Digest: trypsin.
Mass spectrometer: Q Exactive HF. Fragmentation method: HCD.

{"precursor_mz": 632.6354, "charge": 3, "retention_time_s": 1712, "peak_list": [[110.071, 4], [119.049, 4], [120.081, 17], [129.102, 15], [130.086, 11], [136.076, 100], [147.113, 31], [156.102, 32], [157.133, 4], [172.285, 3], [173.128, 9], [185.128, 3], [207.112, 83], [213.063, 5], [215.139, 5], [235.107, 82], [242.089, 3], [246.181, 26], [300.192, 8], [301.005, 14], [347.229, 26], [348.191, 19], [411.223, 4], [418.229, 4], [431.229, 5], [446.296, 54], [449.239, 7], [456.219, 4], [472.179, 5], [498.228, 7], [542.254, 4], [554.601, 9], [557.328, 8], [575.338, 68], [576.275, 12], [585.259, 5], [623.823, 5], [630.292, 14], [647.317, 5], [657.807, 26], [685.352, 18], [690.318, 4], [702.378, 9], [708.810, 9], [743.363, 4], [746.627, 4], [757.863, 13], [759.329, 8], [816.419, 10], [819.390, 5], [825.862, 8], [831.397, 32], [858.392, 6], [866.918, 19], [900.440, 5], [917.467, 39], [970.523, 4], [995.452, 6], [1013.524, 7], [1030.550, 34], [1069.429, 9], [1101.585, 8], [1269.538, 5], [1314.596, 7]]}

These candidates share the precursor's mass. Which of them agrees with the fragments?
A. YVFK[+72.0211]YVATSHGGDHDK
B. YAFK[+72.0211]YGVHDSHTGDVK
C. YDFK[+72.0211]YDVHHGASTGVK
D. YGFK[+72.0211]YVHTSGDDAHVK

Selected: B, YAFK[+72.0211]YGVHDSHTGDVK. Looking at matched b and y ions, we get 2 for A, 15 for B, 4 for C and 4 for D.

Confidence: probable
Assigned peaks:
- 147.113: y1
- 246.181: y2
- 418.229: y4
- 743.363: y7
- 858.392: y8
- 995.452: y9
- 498.228: y9 2+
- 576.275: y11 2+
- 1314.596: y12
- 657.807: y12 2+
- 757.863: y13 2+
- 831.397: y14 2+
- 554.601: y14 3+
- 866.918: y15 2+
- 235.107: b2
- 825.862: b14 2+
- 129.102: y1-H2O
- 130.086: y1-NH3
- 207.112: a2
- 348.191: int(FK[+72.0211])
- 110.071: imm(H)
- 120.081: imm(F)
- 136.076: imm(Y)